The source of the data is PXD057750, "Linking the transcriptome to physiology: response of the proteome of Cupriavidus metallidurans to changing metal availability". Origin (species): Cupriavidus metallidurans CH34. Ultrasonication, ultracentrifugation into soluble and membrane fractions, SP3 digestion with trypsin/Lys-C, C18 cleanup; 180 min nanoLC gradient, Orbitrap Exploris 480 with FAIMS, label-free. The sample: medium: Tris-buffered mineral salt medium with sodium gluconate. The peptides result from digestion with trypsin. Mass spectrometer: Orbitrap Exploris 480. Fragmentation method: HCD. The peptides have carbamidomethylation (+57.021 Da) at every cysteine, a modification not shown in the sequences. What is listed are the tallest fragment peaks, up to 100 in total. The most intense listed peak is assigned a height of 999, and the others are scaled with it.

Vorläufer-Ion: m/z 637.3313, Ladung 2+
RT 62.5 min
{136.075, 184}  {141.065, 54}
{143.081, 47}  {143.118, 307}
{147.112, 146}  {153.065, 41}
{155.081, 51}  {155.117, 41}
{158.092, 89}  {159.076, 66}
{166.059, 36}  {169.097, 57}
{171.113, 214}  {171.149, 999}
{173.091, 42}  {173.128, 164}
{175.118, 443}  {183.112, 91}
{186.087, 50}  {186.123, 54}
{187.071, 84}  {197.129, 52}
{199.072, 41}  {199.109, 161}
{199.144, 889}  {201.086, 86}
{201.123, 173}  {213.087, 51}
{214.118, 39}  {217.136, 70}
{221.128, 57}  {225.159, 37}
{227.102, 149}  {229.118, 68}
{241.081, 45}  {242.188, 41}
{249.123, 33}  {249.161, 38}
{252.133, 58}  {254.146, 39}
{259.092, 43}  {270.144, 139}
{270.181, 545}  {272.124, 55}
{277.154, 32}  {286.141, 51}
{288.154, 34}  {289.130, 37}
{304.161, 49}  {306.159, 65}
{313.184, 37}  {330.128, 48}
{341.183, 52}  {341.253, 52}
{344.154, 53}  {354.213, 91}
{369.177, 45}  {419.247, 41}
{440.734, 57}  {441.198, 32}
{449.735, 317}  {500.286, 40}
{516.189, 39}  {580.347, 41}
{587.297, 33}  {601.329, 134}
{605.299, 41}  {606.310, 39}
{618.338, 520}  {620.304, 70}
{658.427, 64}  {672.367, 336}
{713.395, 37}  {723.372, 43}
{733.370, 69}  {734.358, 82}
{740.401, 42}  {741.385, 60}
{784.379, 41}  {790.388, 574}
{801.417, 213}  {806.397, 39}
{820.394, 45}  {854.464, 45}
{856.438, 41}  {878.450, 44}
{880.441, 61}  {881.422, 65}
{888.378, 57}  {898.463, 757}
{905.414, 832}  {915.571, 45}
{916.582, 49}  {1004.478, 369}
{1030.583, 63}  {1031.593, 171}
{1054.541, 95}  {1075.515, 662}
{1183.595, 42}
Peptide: VVAVDGDGAALMR
Confidence: near certain
Precursor mass error: -1.2 ppm | Bonds covered: 10 of 12 | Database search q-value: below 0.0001 | Protein's organism: Cupriavidus metallidurans
Peak labels:
ion	m/z
a2	171.149
b2	199.144
y9	905.414
y11	1075.515
y8	790.388
b3	270.181
y6	618.338
y1	175.118
y10	1004.478
VA-CO internal	143.118
VA internal	171.113
y1-NH3	158.092
y7	733.370
y2	306.159
y9-NH3	888.378
VDG internal	272.124
AVD internal	286.141
AA internal	143.081
a3	242.188
b9	784.379
y3	419.247
y2-NH3	289.130